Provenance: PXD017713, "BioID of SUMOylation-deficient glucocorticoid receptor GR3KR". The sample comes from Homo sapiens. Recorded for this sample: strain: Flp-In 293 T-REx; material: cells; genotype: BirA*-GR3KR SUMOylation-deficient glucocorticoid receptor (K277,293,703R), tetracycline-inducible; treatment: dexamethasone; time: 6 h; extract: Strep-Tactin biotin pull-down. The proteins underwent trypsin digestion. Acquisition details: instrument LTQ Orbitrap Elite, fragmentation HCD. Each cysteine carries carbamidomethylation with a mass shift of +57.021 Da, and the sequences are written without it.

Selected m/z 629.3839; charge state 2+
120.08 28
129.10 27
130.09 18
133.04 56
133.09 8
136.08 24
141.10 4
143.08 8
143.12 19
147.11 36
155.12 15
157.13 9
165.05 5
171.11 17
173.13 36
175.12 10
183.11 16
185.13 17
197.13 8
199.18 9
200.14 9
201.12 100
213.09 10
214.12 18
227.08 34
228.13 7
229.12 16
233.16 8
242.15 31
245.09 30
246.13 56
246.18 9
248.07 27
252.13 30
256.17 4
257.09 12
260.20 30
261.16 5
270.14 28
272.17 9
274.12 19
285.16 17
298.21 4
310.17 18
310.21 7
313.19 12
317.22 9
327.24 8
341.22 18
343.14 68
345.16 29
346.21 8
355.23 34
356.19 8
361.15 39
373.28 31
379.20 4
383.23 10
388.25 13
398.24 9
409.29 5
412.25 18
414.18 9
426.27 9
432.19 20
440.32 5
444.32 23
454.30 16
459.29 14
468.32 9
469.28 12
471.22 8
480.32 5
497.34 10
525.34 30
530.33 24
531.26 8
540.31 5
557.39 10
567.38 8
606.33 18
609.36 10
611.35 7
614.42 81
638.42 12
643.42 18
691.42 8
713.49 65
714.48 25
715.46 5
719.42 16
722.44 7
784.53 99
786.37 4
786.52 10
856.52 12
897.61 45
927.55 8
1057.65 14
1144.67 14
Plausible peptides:
1. LSCLAVGLALLK, very high, 99%
Formula: C57H104N14O15S; Calculated mass: 1256.7526 Da; Backbone bonds with an ion: 10 of 11; Organism: Homo sapiens; Measured neutral mass: 1256.753 Da
Annotation:
129.10 → y1-H2O
130.09 → y1-NH3
133.04 → imm(C(cam))
147.11 → y1
173.13 → a2
183.11 → b2-H2O
201.12 → b2
228.13 → internal-AVG
242.15 → internal-GLA
260.20 → y2
298.21 → internal-LAL
341.22 → internal-LAVG
343.14 → b3-H2O
345.16 → internal-CLA
355.23 → internal-GLAL
361.15 → b3
373.28 → y3
432.19 → internal-SCLA
444.32 → y4
614.42 → y6
713.49 → y7
784.53 → y8
897.61 → y9
1057.65 → y10
1144.67 → y11
Probable second peptide in the scan: DIGEGNLSTAAAAALAAAAVK, charge 3, m/z 629.01; its peaks: b2 229.12, y2 246.18, y3 317.22, y4 388.25, y5 459.29, y6 530.33, y7 643.42, b8 786.37, y10 856.52